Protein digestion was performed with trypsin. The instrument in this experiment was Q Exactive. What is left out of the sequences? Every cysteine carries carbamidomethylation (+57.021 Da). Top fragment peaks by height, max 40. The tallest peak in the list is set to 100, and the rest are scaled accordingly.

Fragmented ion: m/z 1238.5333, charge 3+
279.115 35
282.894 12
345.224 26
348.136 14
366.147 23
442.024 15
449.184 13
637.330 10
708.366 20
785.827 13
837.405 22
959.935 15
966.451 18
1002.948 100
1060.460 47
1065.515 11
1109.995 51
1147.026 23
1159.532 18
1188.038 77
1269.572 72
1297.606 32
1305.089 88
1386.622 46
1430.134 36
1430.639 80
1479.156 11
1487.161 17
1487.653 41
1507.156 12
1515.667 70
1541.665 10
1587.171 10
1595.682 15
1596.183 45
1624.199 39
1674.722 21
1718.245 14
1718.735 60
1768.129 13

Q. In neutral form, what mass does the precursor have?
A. 3712.578 Da, found by subtracting 1.00728 from the m/z and multiplying the difference by 3.

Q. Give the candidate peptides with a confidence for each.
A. MFSTGCGNSYAYGVVDSGYREDMTVEEAYELGR
Probability: 0.99
Runners-up: none in contention

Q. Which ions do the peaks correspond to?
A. y3 (345.224), y5 (637.330), y6 (708.366), y7 (837.405), y8 (966.451), y9 (1065.515), y11 (1297.606), y13 (1541.665), y17²⁺ (1002.948), y18²⁺ (1060.460), y19²⁺ (1109.995), y20²⁺ (1159.532), y21²⁺ (1188.038), y22²⁺ (1269.572), y23²⁺ (1305.089), y24²⁺ (1386.622), y25²⁺ (1430.134), y26²⁺ (1487.161), y27²⁺ (1515.667), y28²⁺ (1595.682), y29²⁺ (1624.199), y30²⁺ (1674.722), y31²⁺ (1718.245), b2 (279.115), b3 (366.147), y27-NH3²⁺ (1507.156), y28-NH3²⁺ (1587.171), b3-H2O (348.136), b4-H2O (449.184), y25²⁺ iso1 (1430.639), y26²⁺ iso1 (1487.653), y28²⁺ iso1 (1596.183)

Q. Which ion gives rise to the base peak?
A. m/z 1002.948, ion y17²⁺, the last 17 residues (SGYREDMTVEEAYELGR), charge 2+.

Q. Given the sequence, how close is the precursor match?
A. The m/z calculates to 1238.5325, so the error is +0.7 ppm.

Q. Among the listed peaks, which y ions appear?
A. y3, y5, y6, y7, y8, y9, y11, y13, y17, y18, y19, y20, y21, y22, y23, y24, y25, y26, y27, y28, y29, y30 and y31.